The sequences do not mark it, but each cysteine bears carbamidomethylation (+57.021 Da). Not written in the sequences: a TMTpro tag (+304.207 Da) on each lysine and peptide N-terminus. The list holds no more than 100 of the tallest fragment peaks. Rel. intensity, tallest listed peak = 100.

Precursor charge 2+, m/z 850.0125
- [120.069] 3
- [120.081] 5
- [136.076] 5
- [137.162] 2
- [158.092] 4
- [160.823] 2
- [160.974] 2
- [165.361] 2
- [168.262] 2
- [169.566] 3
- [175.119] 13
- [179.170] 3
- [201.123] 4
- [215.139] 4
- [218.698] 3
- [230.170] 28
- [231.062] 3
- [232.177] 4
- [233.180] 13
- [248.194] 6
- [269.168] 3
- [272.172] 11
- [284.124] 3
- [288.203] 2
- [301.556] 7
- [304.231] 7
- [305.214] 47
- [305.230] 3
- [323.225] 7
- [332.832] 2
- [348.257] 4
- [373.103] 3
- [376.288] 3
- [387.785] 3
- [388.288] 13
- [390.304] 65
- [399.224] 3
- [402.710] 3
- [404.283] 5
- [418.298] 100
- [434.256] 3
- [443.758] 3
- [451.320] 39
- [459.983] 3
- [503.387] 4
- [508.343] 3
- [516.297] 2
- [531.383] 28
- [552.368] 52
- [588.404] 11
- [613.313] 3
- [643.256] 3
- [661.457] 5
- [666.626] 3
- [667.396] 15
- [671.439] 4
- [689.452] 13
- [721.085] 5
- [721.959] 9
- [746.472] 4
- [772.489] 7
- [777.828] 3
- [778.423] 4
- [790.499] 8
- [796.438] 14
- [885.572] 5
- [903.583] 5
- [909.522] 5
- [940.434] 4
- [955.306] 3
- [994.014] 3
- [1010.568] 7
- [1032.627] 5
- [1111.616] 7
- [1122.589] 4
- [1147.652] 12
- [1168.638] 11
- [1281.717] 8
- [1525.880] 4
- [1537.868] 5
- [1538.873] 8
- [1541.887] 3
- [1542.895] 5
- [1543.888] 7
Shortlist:
- ILGTTLEDTK (confidence 99%)
Formula: C63[13C]14H133N13[15N]4O24 | Theoretical neutral mass: 1698.0060 Da | Mass error: +2.6 ppm
Identified fragments: b1 = 418.298; a1 = 390.304; y2 = 552.368; cleaved tag = 305.214; y1 = 451.320; b2 = 531.383; y3 = 667.396; y4 = 796.438; b4 = 689.452; b8 = 1147.652; b3 = 588.404; y8 = 1168.638; y9 = 1281.717; b5 = 790.499; y7 = 1111.616; b5-H2O = 772.489; y6 = 1010.568; a4 = 661.457; b6 = 903.583; y5 = 909.522; b6-H2O = 885.572; b7 = 1032.627; a2 = 503.387; y4-H2O = 778.423; int. TL = 215.139; b4-H2O = 671.439

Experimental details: Sample organism: Rattus norvegicus. Experimental condition: material: whole brain. The proteins were cleaved with trypsin. Mass spectrometer: Orbitrap Fusion. Fragmentation method: HCD.